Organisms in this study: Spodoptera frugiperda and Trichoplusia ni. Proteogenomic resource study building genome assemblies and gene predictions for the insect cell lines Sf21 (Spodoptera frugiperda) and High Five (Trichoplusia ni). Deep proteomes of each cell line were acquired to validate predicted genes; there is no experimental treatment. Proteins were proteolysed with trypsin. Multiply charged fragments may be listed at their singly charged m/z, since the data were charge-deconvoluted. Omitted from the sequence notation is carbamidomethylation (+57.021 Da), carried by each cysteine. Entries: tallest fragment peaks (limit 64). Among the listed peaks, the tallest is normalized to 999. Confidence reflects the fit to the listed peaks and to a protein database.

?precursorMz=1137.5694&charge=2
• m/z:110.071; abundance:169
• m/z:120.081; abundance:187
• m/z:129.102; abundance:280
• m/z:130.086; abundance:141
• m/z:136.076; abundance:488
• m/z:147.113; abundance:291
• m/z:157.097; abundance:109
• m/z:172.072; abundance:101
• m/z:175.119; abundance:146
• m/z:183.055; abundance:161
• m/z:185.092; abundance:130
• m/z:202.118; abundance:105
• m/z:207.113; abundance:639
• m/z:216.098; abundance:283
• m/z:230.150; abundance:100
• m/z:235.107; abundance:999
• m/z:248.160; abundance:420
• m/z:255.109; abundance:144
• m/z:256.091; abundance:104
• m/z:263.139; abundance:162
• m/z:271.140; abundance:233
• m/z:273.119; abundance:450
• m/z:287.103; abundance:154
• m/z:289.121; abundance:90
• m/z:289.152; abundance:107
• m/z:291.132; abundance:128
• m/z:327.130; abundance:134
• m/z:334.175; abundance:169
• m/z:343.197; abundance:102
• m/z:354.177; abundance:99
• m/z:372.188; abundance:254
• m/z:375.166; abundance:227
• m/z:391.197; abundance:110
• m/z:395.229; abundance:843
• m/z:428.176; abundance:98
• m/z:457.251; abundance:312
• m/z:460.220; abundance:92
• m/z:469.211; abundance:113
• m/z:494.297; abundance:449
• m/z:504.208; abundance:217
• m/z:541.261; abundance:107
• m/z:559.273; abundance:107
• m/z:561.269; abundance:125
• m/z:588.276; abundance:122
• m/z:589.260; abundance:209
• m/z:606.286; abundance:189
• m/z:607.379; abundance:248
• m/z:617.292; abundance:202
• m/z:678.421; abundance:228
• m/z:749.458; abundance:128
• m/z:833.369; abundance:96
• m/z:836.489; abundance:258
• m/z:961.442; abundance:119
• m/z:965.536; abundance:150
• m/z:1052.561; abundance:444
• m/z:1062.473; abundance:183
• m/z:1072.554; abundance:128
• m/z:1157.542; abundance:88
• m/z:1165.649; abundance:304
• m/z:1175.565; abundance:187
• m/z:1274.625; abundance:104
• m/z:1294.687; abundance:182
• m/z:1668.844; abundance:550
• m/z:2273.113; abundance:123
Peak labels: 147.113 (y1 +K); 248.160 (y2 +T); 395.229 (y3 +F); 494.297 (y4 +V); 607.379 (y5 +L); 678.421 (y6 +A); 749.458 (y7 +A); 836.489 (y8 +S); 965.536 (y9 +E); 1052.561 (y10 +S); 1165.649 (y11 +L); 1294.687 (y12 +E); 1668.844 (y15 +PSW[Trp->Kynurenin]); 235.107 (b2 +AY); 334.175 (b3 +V); 391.197 (b4 +G); 606.286 (b6 +NT); 129.102 (y1-H2O); 130.086 (y1-NH3); 230.150 (y2-H2O); 588.276 (b6-H2O); 589.260 (b6-NH3); 207.113 (a2); 157.097 (internal VG); 172.072 (internal GN); 185.092 (internal PS); 216.098 (internal NT); 255.109 (internal GNT-H2O); 263.139 (internal YV); 271.140 (internal VGN); 273.119 (internal GNT); 343.197 (internal SAAL); 372.188 (internal VGNT); 375.166 (internal PSW[Trp->Kynurenin]); 504.208 (internal PSW[Trp->Kynurenin]E); 617.292 (internal PSW[Trp->Kynurenin]EL); 120.081 (immonium F); 136.076 (immonium Y)
Likeliest peptide: AYVGNTPSW[Trp->Kynurenin]ELSESAALVFTK
Assignment confidence: highly likely
Other candidates: -
Calculated mass: 2273.1216 Da | Precursor error: +1.2 ppm | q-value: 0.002